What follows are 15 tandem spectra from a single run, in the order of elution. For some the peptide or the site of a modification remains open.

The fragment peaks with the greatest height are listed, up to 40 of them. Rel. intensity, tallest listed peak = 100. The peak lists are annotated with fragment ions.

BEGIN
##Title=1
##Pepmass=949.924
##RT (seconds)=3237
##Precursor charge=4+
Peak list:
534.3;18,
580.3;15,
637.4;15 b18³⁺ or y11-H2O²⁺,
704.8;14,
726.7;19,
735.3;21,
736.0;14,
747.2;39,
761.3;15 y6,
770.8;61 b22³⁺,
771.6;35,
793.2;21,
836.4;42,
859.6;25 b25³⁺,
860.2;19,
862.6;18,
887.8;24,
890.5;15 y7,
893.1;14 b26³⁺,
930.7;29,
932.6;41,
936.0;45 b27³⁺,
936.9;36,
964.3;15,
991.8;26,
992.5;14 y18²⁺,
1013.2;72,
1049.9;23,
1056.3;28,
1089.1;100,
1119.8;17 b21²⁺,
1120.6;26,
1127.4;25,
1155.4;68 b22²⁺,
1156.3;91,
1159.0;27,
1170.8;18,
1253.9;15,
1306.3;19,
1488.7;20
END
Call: GHDDDSSSKEEPAKEEAPAEQAPVATQTEEVDENR at M+1 (prob. 0.60) or anything else (prob. 0.40)

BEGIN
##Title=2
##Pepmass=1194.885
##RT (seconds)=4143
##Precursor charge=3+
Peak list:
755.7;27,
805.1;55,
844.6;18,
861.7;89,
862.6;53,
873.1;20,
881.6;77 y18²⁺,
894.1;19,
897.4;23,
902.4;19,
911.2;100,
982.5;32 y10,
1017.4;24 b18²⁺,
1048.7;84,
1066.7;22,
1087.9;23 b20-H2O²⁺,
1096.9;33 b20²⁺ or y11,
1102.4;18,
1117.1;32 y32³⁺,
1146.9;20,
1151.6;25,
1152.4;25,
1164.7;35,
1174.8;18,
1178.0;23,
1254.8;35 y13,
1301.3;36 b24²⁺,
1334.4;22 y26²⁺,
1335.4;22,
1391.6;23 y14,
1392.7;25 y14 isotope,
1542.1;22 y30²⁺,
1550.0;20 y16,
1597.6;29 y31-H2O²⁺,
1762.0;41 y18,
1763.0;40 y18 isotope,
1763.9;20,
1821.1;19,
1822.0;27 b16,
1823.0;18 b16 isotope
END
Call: AYHENN[+0.9840]GEGHRDEVIVPDSAHGTNPASASFAGFK (prob. 0.70) or AYHEN[+0.9840]NGEGHRDEVIVPDSAHGTNPASASFAGFK (prob. 0.15) or anything else (prob. 0.15)
The site of the modification is ambiguous.

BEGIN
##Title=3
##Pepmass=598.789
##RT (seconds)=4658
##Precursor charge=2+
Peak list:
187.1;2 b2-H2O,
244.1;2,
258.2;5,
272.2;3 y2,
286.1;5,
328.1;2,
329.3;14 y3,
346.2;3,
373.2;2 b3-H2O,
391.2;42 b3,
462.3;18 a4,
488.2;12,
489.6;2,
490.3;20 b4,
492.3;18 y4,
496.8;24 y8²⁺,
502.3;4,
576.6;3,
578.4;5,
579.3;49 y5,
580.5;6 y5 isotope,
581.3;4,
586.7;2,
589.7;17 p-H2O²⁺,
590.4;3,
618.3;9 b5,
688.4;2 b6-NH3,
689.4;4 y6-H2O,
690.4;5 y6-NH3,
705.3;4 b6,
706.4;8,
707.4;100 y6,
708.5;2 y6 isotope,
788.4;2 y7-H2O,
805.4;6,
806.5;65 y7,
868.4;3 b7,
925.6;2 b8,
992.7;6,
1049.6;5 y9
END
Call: FGWVQSYGSR[+10.0083] (prob. 0.99)
Modified residues: a heavy SILAC label on R10 | Order taken from the database: S9-R10

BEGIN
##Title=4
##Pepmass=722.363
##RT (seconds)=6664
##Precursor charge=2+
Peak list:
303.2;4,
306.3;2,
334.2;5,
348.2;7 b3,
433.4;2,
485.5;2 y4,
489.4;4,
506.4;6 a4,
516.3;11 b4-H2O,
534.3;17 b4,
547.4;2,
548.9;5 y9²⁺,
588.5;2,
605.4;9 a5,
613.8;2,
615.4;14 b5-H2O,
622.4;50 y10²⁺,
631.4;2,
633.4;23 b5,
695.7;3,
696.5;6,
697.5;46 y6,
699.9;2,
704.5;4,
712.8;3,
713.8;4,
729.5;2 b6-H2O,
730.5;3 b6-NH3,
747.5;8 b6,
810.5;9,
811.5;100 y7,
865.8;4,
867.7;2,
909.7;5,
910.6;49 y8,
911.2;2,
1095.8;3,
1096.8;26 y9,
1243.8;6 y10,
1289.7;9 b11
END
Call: SLFWVNPDC[+57.0215]GLK[+8.0142] (prob. 0.99)
Modified residues: carbamidomethylation on C9 and a heavy SILAC label on K12 | Order taken from the database: S1-L2, P7-D8, C9-L11

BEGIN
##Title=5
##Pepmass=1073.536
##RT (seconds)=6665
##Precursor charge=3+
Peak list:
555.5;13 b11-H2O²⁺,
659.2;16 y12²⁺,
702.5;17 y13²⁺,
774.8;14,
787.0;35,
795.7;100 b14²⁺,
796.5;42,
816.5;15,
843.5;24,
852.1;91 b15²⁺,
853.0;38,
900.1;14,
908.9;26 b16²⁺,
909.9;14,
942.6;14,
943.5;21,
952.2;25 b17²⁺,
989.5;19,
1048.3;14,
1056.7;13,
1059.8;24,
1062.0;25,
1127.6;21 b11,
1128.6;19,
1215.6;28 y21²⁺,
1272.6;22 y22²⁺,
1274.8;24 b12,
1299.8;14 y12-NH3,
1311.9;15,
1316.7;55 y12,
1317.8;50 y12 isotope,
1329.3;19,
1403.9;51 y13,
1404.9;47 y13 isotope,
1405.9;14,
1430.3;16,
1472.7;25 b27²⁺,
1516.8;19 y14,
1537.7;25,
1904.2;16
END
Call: [+26.0157]-NNGGGHLNHSLFWELLSPNSEEKGTVVEK (prob. 0.30) or anything else (prob. 0.70)

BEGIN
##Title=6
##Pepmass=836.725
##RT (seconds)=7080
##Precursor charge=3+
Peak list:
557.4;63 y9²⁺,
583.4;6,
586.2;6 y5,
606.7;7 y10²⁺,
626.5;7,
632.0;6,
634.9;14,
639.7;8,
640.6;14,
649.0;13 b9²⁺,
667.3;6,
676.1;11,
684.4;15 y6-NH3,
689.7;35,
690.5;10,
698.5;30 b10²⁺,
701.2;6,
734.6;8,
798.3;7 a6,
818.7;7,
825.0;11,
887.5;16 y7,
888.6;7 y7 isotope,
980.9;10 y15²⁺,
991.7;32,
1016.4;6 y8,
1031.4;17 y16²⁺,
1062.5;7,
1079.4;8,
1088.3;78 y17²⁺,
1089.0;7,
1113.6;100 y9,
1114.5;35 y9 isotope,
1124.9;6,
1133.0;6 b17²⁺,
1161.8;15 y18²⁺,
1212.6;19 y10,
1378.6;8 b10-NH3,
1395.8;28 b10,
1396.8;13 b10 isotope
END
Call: WFNTNYH[+57.0215]YIVPEWDNVEPK (prob. 0.70) or anything else (prob. 0.30)

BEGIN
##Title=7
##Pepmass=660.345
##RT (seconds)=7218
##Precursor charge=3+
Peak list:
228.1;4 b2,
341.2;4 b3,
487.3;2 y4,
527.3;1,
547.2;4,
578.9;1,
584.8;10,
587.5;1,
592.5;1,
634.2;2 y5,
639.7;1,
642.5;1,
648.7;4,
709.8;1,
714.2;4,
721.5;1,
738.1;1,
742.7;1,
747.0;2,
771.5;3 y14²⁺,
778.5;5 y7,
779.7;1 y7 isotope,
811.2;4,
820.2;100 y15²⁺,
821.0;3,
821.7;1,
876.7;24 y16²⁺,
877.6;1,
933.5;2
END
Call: LNLPDLPTTTIGSFPQSR and a sodium ion in place of a proton (+21.982 Da), position not fixed by the fragments (prob. 0.90)

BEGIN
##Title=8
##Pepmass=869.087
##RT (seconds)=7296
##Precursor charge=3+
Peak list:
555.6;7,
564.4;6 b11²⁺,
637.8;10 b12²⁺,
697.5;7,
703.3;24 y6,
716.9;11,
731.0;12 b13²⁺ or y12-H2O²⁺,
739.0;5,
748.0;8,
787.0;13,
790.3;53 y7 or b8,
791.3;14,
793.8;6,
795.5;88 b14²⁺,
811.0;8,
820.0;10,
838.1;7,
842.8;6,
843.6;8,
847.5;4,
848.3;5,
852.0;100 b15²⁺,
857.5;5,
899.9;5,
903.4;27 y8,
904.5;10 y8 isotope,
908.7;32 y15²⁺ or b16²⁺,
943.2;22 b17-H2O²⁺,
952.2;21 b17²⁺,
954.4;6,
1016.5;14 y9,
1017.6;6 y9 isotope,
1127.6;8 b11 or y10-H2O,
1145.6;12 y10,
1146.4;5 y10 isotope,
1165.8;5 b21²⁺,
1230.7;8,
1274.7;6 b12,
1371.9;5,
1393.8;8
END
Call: [+26.0157]-NNGGGHLNHSLFWELLSPNSEEK (prob. 0.25) or anything else (prob. 0.75)

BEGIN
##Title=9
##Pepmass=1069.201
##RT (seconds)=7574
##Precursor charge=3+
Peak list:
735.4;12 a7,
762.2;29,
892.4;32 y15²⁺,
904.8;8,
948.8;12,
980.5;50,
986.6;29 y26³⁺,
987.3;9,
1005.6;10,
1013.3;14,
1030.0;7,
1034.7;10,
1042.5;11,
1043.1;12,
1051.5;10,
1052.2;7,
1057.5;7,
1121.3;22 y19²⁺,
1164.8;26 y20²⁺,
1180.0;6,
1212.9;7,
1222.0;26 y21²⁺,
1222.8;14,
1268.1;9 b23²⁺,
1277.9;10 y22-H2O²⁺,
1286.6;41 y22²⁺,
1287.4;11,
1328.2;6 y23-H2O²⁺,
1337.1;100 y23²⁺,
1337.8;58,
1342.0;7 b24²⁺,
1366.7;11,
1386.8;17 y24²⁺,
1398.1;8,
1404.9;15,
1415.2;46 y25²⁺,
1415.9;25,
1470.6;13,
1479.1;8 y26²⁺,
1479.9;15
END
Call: TFQGVTEDSTNEIFLRPETAQGIFVN[+0.9840]YK (prob. 0.40) or TFQGVTEDSTN[+0.9840]EIFLRPETAQGIFVNYK (prob. 0.25) or TFQGVTEDSTNEIFLRPETAQ[+0.9840]GIFVNYK (prob. 0.10) or anything else (prob. 0.25)
The site of the modification is ambiguous.

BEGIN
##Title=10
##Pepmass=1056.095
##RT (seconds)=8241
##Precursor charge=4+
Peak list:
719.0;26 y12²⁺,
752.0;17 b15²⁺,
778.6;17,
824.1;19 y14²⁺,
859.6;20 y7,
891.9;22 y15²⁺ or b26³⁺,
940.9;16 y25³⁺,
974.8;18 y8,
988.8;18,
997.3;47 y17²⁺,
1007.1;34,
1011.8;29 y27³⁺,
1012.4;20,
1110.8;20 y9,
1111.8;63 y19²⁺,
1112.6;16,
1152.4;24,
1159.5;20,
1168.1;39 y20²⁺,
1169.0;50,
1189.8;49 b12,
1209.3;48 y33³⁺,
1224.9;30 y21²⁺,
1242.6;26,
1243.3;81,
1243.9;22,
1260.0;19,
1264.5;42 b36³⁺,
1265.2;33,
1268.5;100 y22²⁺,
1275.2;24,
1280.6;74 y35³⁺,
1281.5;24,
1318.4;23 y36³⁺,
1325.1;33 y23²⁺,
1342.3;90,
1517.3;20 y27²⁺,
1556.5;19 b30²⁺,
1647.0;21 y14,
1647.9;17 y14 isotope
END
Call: VVAILTGNGLK[+8.0142]DPDTAISLLDNPIK[+8.0142]PLPNDK[+8.0142]DSIIDYIK[+8.0142] (prob. 0.99)
Modified residues: a heavy SILAC label on K11, a heavy SILAC label on K25, a heavy SILAC label on K31 and a heavy SILAC label on K39 | Order taken from the database: V1-A3, L5-T6, G7-D12, P13-D14, D21-N22, P23-K25, P26-L27, P28-D30, S33-D36, Y37-K39

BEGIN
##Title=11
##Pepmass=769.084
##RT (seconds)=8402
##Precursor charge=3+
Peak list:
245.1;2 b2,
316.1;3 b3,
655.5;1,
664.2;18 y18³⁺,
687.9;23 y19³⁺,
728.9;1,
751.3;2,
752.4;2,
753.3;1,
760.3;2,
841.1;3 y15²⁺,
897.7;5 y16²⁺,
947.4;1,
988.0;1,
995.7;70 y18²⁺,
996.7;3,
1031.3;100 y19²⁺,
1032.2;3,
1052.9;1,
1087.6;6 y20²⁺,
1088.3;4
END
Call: MIAPVLEELAADYEGK[+8.0142]ADILK[+8.0142] (prob. 0.90)
Modified residues: a heavy SILAC label on K16 and a heavy SILAC label on K21 | Order taken from the database: P4-V5, E7-K21

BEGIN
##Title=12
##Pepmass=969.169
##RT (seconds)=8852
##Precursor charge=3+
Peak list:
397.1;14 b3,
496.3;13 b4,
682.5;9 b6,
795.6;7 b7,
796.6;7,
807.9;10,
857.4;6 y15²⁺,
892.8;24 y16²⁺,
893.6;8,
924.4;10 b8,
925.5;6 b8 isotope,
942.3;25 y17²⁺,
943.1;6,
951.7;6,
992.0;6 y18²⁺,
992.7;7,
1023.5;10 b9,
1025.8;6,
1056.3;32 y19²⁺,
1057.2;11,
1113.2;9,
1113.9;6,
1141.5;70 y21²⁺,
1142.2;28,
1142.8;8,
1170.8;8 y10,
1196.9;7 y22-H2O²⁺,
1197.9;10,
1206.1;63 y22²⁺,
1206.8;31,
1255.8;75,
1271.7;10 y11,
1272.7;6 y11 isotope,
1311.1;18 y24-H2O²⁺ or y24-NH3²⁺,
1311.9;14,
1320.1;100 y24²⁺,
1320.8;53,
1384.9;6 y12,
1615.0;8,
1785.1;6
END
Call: [+26.0157]-IQEVEGLEVVAVNDLTDDDMLAHLLK (prob. 0.90)
Modified residues: an acetaldehyde adduct on the N-terminus | Order taken from the database: I1-Q2, V12-D14, D17-K26

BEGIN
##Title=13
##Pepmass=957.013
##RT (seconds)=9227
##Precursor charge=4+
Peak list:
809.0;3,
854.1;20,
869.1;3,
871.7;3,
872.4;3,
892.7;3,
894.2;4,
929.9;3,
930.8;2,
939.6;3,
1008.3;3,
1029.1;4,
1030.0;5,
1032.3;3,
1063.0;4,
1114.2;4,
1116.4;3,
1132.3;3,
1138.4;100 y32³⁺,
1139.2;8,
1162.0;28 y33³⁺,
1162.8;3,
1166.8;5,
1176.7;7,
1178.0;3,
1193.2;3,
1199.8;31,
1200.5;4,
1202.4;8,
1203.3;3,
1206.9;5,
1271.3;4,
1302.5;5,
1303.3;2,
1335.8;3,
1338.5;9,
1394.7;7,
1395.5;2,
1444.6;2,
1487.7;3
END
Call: VEIAPEVLSVIASIATSEVEGITGHFAELKETNLEK at M+1 (prob. 0.75) or VEIAPEVLSVIASIATSEVEGITGHFAELKETN[+0.9840]LEK (prob. 0.05) or anything else (prob. 0.20)
A deamidated peptide is hard to tell from a heavier isotope of the unmodified one.

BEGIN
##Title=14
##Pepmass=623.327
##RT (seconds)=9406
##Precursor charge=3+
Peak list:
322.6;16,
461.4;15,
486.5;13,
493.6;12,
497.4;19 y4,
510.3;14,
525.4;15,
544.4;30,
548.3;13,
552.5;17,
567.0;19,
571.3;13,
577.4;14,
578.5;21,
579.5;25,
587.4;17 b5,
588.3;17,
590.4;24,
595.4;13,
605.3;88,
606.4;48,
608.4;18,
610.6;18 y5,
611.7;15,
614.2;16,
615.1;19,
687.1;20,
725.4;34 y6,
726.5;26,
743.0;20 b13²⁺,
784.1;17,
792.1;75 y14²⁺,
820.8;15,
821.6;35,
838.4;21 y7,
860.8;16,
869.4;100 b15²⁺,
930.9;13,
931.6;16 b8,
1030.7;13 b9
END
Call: [+57.0215]-DISDVTKDVIDILDHL (prob. 0.70) or anything else (prob. 0.30)

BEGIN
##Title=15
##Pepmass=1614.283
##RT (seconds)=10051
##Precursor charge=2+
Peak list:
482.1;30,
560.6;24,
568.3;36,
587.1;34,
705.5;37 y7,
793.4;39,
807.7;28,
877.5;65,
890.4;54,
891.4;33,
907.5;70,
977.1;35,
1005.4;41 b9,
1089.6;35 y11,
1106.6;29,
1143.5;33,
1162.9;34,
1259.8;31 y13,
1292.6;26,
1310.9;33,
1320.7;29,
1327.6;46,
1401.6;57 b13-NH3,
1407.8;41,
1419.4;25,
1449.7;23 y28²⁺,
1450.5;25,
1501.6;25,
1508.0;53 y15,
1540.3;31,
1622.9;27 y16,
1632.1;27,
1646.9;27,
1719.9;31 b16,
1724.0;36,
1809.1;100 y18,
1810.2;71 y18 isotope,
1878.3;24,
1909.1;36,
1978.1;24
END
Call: NVDVDAYEVGQEVSVDTFVAGDVIDVTGVSK at M+1 (prob. 0.40) or NVDVDAYEVGQ[+0.9840]EVSVDTFVAGDVIDVTGVSK (prob. 0.20) or N[+0.9840]VDVDAYEVGQEVSVDTFVAGDVIDVTGVSK (prob. 0.20) or anything else (prob. 0.20)

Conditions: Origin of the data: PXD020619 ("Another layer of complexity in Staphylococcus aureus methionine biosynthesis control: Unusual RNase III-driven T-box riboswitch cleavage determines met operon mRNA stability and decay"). Organism of origin: Staphylococcus aureus subsp. aureus str. Newman. The digest was prepared with trypsin. The fragments were produced by CID. Low-resolution MS/MS; allow 0.5 m/z on fragment masses.